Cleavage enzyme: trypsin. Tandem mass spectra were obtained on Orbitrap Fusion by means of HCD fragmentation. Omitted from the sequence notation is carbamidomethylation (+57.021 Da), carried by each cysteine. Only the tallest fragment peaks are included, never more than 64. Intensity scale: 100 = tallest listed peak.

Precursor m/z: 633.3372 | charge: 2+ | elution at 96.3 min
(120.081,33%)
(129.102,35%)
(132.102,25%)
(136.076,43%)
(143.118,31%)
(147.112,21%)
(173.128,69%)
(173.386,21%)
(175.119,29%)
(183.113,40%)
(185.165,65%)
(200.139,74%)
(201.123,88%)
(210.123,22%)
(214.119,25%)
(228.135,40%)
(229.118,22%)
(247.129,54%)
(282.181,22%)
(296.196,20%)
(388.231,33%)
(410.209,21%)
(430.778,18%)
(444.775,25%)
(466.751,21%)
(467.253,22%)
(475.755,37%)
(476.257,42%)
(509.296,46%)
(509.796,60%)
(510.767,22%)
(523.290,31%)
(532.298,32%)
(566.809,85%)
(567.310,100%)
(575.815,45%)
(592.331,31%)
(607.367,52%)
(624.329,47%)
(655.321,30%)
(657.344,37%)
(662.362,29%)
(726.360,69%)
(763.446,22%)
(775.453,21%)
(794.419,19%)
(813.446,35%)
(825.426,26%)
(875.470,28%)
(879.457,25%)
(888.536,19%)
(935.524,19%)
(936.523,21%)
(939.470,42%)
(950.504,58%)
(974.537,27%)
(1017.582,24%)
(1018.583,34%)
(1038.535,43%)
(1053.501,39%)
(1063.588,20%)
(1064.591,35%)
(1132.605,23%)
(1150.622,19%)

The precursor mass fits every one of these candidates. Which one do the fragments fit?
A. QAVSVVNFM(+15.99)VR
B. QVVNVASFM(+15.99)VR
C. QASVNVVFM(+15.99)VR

QVVNVASFM(+15.99)VR, choice B.

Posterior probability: 0.99
Annotation:
a2	200.139
y6	726.360
p-H2O^2	624.329
y9	1038.535
y8	939.470
b2	228.135
imm F	120.081
b5-NH3	523.290
y5	655.321
y1	175.119
y6-CH4SO	662.362
y8-CH4SO	875.470
y9-CH4SO	974.537
y7	825.426
y9-H2O^2	510.767
b2-H2O	210.123